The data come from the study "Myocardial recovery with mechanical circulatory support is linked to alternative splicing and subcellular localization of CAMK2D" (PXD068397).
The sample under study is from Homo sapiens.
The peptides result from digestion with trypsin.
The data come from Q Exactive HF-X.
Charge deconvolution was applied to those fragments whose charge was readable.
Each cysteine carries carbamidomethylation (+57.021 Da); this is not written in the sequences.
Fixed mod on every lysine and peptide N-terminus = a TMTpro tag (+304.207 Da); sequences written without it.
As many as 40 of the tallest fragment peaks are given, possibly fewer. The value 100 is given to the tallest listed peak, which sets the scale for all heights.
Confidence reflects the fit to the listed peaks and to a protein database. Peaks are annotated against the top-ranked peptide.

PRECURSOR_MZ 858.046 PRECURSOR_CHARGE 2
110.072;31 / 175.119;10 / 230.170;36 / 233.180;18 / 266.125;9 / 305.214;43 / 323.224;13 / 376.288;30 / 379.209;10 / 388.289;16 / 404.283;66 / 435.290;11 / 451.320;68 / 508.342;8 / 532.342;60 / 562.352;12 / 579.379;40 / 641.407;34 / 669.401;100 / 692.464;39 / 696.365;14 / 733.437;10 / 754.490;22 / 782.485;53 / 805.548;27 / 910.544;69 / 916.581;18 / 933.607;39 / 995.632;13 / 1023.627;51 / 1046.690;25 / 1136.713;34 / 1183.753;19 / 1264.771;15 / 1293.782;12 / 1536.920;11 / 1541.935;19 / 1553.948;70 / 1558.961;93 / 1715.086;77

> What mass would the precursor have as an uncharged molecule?
By the relation M = (m/z − 1.00728) × 2, M is 1714.077 Da.

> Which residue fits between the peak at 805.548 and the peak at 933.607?
The interval measures 128.059 and matches glutamine (Q), residue mass 128.059.

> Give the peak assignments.
110.072 → imm H
266.125 → int. QH
305.214 → cleaved tag
376.288 → a1
379.209 → int. QHI
404.283 → b1
451.320 → y1
532.342 → b2
562.352 → y2-NH3
579.379 → y2
641.407 → a3
669.401 → b3
692.464 → y3
754.490 → a4
782.485 → b4
805.548 → y4
910.544 → b5
916.581 → y5-NH3
933.607 → y5
995.632 → a6
1023.627 → b6
1046.690 → y6
1136.713 → b7
1183.753 → y7
1264.771 → b8
1715.086 → prec

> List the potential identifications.
1. VQHIQLLQK	0.99

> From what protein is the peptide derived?
Fibrinogen alpha chain (FGA, P02671), residues 149 to 157.